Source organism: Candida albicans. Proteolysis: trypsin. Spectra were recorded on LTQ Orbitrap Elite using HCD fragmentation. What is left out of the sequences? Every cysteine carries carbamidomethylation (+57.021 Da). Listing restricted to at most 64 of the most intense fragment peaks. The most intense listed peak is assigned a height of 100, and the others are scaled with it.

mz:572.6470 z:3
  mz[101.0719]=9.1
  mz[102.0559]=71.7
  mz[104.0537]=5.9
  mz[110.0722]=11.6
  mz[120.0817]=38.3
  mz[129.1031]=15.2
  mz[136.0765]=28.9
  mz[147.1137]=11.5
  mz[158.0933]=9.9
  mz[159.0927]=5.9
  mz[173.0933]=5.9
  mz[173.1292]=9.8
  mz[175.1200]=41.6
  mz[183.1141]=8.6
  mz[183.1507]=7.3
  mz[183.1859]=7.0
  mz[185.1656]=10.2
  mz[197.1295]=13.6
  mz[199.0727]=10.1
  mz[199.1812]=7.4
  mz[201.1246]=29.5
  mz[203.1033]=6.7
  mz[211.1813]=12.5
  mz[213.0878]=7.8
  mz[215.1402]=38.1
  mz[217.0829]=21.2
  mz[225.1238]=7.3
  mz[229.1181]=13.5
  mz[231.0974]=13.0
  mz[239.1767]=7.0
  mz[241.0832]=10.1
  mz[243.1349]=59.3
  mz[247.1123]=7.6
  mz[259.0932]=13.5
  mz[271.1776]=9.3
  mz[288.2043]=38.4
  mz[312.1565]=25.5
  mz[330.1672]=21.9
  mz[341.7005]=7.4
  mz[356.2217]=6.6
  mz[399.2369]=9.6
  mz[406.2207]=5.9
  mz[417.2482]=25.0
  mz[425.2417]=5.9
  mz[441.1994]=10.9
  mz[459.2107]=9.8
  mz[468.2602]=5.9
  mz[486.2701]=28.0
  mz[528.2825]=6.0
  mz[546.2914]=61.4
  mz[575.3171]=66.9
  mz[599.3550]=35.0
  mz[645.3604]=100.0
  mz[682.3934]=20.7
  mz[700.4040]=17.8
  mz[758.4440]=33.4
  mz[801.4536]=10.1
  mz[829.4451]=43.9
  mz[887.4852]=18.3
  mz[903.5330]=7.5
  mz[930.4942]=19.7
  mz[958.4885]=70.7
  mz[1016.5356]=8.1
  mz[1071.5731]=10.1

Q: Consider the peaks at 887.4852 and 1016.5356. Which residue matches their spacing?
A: The gap equals 129.0504 and corresponds to glutamate (E), which has a residue mass of 129.0426.

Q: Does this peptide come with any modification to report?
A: The answer is no.

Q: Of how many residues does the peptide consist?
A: 14 residues.

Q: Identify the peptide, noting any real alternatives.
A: RIESITEEIVEELR
Confidence in the match: confident

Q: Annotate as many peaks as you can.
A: y1 at 175.1200; y2 at 288.2043; y3 at 417.2482; y4 at 546.2914; y5 at 645.3604; y6 at 758.4440; y7 at 887.4852; y8 at 1016.5356; b3 at 399.2369; b4 at 486.2701; b5 at 599.3550; b6 at 700.4040; b7 at 829.4451; b8 at 958.4885; b9 at 1071.5731; y1-NH3 at 158.0933; y2-NH3 at 271.1776; y4-H2O at 528.2825; b4-H2O at 468.2602; b6-H2O at 682.3934; b6-H2O^2 at 341.7005; b7-H2O^2 at 406.2207; a7 at 801.4536; a8 at 930.4942; internal-SI-CO at 173.1292; internal-SI-H2O at 183.1141; internal-IT-H2O at 197.1295; internal-ES-H2O at 199.0727; internal-SI at 201.1246; internal-TE-CO at 203.1033; internal-TE-H2O at 213.0878; internal-IT at 215.1402; internal-ES at 217.0829; internal-IE-H2O at 225.1238; internal-VE at 229.1181; internal-TE at 231.0974; internal-EE-H2O at 241.0832; internal-IE at 243.1349; internal-EE at 259.0932; internal-IES-H2O at 312.1565; internal-IES at 330.1672; immonium E at 102.0559

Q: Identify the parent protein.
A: Endoplasmic reticulum vesicle protein 25 (ERV25, Q5A302), residues 150 to 163.

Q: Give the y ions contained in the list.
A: y1, y2, y3, y4, y5, y6, y7 and y8.

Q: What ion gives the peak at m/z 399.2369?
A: m/z: 399.2369 | Ion: b3 | Description: the first 3 residues (RIE), charge 1+

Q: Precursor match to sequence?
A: The theoretical value, m/z 572.6440, yields a relative error of +5.3 ppm.